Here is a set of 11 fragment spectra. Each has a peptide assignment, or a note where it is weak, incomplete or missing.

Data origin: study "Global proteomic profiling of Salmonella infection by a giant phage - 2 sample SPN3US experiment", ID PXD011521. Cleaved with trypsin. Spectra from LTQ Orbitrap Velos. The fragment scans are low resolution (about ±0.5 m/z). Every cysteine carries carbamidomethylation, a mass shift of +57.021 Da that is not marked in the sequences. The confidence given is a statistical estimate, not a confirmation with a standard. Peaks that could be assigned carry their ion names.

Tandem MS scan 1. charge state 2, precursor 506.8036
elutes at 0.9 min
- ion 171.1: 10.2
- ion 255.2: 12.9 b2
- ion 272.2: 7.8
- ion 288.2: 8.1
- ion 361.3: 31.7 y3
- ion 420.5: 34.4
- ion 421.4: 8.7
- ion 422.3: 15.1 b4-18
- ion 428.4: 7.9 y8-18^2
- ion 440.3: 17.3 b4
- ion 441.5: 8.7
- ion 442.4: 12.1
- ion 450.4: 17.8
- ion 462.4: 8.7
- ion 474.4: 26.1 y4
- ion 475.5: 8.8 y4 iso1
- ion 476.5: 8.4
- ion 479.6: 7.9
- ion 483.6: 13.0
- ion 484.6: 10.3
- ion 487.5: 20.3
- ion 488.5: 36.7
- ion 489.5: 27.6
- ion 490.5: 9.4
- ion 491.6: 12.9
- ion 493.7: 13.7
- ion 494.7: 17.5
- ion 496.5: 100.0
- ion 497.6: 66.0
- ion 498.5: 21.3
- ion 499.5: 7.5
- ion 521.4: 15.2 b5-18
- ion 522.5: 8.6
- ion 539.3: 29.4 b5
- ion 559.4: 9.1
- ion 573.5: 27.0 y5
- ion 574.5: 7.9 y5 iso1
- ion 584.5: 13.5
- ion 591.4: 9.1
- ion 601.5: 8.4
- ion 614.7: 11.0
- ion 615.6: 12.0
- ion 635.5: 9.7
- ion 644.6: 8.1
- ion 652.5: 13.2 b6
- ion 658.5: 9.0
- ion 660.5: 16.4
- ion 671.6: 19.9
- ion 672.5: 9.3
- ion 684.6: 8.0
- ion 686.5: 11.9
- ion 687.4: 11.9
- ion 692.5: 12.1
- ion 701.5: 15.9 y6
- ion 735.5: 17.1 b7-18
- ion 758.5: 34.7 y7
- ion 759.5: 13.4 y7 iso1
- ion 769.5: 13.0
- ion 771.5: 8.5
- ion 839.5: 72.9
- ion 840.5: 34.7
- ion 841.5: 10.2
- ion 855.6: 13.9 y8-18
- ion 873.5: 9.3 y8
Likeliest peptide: (+26.02)-IDGQVITIK, 85% or another sequence or form, 15%
Calculated monoisotopic mass: 1011.5964 Da; Residues whose order the peaks leave open: T7-K9

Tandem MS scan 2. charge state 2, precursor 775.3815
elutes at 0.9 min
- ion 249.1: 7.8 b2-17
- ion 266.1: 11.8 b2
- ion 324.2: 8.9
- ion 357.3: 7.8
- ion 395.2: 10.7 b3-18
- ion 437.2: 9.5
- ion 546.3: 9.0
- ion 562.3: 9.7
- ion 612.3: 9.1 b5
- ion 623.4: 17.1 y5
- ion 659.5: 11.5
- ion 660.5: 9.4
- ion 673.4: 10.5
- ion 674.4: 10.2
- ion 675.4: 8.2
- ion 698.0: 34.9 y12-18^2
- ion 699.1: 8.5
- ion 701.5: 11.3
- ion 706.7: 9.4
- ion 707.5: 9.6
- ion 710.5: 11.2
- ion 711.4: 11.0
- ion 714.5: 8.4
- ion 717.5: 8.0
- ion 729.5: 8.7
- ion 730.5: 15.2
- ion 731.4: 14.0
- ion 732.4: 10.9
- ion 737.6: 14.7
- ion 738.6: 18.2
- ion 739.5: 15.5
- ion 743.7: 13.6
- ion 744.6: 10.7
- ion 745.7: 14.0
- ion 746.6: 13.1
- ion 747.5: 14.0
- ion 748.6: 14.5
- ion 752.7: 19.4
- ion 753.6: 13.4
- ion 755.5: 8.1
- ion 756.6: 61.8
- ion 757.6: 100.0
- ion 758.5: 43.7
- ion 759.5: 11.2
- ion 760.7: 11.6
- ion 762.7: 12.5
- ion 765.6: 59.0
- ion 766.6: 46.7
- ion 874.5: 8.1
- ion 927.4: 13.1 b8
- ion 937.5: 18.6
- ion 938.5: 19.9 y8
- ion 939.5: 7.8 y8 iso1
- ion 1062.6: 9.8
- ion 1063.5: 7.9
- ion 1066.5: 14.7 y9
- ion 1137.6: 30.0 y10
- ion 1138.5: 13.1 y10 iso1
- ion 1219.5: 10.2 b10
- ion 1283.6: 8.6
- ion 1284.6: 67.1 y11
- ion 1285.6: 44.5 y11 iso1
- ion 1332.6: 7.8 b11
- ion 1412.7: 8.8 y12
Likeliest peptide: HQFAQSLN(+0.98)YEIAK, 95%
Calculated monoisotopic mass: 1548.7573 Da; Residues whose order the peaks leave open: S6-N8, Y9-E10, A12-K13

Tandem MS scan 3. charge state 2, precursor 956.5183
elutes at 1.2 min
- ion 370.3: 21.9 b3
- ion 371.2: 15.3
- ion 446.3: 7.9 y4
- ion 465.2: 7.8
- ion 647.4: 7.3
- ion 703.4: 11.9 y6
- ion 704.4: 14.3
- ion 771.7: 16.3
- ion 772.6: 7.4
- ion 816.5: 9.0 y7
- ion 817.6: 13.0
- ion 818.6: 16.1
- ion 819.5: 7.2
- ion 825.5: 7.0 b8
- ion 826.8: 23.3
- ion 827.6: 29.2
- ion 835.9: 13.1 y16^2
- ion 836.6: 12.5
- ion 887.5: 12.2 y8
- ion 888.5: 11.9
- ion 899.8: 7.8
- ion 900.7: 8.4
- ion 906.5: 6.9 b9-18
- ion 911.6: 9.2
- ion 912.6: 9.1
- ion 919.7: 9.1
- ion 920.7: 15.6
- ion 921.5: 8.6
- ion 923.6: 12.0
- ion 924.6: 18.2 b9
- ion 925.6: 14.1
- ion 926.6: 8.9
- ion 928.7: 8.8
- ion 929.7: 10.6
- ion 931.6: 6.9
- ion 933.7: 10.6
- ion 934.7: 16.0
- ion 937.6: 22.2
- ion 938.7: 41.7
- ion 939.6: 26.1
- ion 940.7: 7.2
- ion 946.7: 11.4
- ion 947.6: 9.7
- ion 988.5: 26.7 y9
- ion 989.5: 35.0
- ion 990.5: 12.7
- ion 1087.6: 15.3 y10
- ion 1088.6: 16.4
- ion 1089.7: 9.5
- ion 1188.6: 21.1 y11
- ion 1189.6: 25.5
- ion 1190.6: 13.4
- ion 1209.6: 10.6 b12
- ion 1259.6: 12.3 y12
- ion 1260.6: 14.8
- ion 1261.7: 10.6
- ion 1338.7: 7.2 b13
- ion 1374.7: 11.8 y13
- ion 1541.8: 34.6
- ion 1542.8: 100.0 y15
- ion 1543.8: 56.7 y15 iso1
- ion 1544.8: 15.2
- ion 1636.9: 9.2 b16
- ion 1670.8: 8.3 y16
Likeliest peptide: LKQPAN(+0.98)ATVTAIEQAVEK, 90%
Calculated monoisotopic mass: 1911.0313 Da; Residues whose order the peaks leave open: L1-K2, P4-A5, A15-V16, E17-K18

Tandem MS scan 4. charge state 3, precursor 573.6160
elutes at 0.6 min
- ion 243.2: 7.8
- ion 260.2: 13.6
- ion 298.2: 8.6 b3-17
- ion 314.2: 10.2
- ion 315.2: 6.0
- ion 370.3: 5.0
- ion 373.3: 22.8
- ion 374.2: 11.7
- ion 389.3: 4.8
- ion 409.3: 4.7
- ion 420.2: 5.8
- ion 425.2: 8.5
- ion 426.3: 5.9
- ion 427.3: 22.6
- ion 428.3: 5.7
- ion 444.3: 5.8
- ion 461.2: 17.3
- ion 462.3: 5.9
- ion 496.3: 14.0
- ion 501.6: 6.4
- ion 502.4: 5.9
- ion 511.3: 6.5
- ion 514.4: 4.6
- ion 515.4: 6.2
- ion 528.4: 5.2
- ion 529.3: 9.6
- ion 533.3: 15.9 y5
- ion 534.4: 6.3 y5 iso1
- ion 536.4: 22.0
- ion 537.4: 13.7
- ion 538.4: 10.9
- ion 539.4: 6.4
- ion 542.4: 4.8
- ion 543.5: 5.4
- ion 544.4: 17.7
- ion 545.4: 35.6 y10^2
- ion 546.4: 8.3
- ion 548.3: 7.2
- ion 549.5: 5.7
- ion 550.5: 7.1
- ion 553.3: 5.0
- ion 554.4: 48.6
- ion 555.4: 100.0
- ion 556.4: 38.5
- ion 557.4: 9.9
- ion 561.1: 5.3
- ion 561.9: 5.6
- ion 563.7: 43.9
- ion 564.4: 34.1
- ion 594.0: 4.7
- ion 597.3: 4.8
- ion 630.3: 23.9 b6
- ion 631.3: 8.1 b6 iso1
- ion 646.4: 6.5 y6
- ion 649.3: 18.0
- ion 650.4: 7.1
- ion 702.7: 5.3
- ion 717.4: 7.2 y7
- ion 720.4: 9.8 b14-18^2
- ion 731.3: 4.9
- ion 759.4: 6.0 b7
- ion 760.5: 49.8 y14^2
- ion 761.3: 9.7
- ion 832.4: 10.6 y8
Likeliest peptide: AKDEADEKDAIATVN(+0.98)K, 85% or another sequence or form, 15%
Calculated monoisotopic mass: 1717.8370 Da; Residues whose order the peaks leave open: A1-K2, D3-D6, A12-K16

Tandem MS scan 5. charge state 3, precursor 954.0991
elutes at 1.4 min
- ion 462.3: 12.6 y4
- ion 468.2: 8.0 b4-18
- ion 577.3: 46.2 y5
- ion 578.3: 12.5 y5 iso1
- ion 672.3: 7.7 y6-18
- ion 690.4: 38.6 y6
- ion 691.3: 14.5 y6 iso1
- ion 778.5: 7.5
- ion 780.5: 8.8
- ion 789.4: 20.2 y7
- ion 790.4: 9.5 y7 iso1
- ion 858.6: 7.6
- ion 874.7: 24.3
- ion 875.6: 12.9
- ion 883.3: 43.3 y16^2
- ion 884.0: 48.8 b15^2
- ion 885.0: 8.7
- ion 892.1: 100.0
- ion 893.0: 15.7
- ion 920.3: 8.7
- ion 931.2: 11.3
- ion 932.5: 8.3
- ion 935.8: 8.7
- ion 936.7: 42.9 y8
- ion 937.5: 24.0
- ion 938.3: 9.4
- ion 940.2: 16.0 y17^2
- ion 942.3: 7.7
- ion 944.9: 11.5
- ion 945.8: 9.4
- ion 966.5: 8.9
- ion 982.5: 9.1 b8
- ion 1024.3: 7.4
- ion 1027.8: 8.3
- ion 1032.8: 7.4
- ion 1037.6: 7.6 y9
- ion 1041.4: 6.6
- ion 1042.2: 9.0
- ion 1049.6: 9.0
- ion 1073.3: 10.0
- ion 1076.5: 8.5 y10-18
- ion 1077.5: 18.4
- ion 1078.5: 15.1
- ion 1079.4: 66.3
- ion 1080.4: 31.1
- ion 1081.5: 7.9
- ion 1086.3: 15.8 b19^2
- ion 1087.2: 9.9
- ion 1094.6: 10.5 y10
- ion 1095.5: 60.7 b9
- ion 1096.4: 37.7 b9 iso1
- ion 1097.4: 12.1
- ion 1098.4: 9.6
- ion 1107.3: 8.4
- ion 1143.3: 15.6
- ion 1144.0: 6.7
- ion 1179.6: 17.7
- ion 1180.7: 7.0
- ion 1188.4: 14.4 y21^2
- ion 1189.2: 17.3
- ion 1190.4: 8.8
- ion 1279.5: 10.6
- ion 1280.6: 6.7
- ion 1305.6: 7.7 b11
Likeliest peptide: EQEVYM(+15.99)GEIPLMTDNGTFVIN(+0.98)GTER, 85% or another sequence or form, 15%
Calculated monoisotopic mass: 2859.2943 Da; Residues whose order the peaks leave open: E1-V4, Y5-E8, P10-L11, M12-N15, G22-R25

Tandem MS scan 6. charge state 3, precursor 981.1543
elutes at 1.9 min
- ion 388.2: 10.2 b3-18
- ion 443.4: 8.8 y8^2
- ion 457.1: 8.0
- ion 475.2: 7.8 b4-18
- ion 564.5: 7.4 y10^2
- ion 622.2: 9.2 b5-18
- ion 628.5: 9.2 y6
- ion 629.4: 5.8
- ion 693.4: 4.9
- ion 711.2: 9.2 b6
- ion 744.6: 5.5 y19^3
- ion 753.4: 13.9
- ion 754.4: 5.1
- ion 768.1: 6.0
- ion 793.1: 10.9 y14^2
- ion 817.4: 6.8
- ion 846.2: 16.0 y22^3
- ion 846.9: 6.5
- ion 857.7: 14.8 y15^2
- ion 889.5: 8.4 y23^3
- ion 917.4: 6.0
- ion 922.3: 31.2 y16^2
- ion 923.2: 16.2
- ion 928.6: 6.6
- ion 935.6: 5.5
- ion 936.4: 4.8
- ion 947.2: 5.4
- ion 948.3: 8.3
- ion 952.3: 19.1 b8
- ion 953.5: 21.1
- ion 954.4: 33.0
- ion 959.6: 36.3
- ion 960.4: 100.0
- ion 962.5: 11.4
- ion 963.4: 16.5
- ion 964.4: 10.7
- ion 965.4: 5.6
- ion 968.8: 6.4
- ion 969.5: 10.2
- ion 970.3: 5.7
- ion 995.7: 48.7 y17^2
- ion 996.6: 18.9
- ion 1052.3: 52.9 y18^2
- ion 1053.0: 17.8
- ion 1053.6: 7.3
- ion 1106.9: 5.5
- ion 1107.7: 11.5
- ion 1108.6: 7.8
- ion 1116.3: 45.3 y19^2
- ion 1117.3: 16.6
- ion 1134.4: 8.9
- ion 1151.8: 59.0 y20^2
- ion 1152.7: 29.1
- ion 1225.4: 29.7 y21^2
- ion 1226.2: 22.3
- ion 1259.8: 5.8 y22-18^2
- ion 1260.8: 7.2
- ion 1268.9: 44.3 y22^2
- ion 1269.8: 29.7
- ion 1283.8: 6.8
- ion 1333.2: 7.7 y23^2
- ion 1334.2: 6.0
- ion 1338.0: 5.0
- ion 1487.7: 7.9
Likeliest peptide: (+27.99)-M(+15.99)TESFAQLFEESLKEIETRPGSIVR, 85% or another sequence or form, 15%
Calculated monoisotopic mass: 2940.4539 Da; Residues whose order the peaks leave open: M1-T2, S12-E15, I16-E17, T18-R19, P20-R25

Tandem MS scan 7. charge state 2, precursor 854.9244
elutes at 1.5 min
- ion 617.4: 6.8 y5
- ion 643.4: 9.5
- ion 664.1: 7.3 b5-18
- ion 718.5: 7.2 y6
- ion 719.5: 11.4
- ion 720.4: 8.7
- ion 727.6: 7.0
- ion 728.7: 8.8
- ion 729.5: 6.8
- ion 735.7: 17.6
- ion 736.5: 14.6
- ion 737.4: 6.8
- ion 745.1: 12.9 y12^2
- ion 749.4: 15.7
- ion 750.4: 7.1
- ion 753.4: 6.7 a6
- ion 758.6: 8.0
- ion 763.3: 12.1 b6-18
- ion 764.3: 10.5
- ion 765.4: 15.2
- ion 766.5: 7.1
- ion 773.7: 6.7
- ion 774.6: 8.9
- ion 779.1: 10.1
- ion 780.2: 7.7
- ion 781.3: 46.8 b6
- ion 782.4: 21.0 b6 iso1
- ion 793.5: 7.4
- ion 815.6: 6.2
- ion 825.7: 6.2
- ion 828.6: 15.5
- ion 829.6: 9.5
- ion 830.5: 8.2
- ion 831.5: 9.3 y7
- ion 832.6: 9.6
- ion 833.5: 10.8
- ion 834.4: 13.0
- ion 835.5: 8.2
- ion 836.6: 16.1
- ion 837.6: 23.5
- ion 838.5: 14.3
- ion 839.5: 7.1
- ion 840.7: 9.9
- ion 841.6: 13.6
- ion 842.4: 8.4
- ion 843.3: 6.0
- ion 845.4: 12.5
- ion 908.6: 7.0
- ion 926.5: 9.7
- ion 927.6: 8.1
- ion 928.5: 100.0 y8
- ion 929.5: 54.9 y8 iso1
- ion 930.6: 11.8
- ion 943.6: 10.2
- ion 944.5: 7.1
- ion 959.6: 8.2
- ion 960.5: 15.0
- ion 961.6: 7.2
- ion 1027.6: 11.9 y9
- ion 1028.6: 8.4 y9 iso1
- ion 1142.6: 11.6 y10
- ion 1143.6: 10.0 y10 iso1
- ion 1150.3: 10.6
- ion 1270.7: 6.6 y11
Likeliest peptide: GYW(+31.99)QDVPLTDILTR, 85% or another sequence or form, 15%
Calculated monoisotopic mass: 1707.8468 Da; Residues whose order the peaks leave open: G1-Y2, D10-R14

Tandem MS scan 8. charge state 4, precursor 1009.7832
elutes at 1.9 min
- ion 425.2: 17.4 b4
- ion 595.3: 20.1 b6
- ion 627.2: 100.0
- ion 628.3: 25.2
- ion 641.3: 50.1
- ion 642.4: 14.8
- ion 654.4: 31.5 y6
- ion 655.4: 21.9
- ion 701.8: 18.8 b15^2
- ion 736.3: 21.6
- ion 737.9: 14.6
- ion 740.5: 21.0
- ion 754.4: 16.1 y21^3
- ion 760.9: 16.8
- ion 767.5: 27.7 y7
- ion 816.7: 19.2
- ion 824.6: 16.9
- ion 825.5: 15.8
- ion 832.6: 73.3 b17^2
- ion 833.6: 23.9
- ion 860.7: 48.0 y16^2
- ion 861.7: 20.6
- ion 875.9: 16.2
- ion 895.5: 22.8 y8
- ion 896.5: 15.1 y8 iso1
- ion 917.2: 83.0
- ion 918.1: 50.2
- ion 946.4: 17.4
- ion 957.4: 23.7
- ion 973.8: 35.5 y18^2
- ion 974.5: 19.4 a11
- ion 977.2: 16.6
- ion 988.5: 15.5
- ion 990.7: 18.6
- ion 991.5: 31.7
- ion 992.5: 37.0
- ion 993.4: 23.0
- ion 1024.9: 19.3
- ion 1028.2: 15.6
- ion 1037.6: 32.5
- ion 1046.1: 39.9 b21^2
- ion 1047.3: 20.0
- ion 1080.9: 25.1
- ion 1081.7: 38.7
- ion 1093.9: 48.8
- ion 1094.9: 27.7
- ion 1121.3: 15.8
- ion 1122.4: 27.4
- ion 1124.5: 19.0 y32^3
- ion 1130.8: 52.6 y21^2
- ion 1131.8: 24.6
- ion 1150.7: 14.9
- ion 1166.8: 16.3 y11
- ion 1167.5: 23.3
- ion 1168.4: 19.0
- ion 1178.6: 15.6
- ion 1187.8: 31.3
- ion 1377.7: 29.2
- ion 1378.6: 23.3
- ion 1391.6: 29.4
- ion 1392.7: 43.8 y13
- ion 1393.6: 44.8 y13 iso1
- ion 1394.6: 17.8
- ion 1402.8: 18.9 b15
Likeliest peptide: H(+15.99)EAALGAGAAHSEALNFIVNTILAQKPELSAQLTAIGHR, 30% or HEAALGAGAAH(+15.99)SEALNFIVNTILAQKPELSAQLTAIGHR, 5% or another sequence or form, 65%
Same sequence; the site is what is uncertain.

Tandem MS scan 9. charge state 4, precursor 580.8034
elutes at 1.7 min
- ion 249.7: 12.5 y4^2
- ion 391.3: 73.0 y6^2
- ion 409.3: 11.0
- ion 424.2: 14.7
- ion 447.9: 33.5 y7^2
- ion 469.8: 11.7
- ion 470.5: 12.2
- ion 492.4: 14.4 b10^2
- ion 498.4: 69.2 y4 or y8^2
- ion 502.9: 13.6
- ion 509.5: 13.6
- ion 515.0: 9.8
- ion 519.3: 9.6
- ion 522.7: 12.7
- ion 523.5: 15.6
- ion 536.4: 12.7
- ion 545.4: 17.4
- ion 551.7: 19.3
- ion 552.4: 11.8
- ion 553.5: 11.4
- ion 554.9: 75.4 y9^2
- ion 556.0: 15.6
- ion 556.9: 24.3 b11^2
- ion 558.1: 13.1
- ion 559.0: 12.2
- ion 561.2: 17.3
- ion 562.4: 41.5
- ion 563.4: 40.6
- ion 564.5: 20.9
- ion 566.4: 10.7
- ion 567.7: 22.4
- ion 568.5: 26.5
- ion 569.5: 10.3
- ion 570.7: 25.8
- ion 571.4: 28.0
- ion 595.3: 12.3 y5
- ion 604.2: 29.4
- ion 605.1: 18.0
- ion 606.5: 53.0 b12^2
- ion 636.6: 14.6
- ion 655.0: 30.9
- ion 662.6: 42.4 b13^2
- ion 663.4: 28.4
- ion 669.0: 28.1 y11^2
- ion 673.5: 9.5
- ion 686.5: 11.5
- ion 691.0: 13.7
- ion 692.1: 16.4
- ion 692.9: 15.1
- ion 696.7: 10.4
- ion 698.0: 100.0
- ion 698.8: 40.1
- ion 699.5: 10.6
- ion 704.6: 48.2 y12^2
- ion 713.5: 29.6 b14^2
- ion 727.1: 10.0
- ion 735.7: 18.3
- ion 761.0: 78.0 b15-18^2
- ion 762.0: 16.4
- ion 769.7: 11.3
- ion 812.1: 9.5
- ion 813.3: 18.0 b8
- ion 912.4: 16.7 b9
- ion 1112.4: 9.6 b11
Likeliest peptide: LIVEGDDAVAEVLTLWPHADR with an M+1 precursor, 99%
Calculated monoisotopic mass: 2318.1907 Da; Residues whose order the peaks leave open: L1-A8, H18-R21

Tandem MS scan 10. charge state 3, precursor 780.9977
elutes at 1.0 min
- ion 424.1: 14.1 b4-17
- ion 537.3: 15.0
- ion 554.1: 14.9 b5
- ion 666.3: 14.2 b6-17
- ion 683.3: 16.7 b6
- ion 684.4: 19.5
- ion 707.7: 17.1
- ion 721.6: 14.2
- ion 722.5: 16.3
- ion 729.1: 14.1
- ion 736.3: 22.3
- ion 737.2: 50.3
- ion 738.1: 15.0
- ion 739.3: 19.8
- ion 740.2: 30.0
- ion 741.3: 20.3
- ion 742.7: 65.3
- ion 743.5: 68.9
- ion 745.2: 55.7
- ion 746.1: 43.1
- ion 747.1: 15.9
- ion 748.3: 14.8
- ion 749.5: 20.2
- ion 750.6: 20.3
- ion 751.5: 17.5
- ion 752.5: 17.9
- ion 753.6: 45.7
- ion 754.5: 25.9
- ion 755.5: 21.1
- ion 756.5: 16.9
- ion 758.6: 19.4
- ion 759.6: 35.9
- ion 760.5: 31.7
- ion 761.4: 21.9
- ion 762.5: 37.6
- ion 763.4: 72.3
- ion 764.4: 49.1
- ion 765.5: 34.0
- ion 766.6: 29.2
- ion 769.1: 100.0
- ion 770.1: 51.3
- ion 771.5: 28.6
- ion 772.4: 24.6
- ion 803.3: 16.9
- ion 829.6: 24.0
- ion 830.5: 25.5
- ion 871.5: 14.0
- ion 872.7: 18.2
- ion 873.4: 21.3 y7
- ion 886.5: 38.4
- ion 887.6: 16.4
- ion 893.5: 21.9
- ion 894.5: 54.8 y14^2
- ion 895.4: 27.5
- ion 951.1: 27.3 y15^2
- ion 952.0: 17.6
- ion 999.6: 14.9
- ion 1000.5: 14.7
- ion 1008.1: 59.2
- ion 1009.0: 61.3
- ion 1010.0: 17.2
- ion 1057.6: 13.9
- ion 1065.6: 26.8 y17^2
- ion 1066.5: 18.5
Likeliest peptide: NPNDIELYM(+31.99)FAQANSEHCR, 35% or another sequence or form, 65%

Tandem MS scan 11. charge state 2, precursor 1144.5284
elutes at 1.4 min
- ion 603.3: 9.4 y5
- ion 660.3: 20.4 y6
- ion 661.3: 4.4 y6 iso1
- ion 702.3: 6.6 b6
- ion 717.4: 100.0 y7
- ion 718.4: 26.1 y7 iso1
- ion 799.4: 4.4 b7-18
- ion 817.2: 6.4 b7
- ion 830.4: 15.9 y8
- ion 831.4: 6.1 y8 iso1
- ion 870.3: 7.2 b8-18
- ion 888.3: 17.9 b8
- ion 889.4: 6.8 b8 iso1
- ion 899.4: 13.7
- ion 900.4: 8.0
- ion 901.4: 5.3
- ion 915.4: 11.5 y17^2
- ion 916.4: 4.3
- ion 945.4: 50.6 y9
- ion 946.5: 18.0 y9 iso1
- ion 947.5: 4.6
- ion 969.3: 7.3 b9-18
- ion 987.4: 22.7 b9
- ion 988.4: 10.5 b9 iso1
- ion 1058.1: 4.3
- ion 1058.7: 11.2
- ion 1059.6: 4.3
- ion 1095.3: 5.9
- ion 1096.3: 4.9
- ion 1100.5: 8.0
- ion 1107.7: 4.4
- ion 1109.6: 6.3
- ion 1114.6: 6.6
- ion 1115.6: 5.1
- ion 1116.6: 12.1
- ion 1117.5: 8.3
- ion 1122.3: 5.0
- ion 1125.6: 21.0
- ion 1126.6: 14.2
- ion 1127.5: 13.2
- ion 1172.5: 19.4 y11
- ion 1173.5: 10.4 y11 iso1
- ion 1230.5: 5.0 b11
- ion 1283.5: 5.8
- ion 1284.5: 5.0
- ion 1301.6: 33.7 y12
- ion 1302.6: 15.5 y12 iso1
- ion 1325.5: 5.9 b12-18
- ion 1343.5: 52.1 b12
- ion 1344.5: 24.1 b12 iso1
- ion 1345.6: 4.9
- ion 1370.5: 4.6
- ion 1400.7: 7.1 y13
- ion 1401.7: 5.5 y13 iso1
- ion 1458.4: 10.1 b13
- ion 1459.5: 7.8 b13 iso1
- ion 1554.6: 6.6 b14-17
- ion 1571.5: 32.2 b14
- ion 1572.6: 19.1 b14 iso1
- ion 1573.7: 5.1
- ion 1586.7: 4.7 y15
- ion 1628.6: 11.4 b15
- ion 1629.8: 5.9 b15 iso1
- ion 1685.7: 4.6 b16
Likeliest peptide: (+26.02)-EGCSLEDAVENIDIGGPTMVR, 85% or another sequence or form, 15%
Calculated monoisotopic mass: 2287.0460 Da; Residues whose order the peaks leave open: E1-S4, L5-E6, P17-R21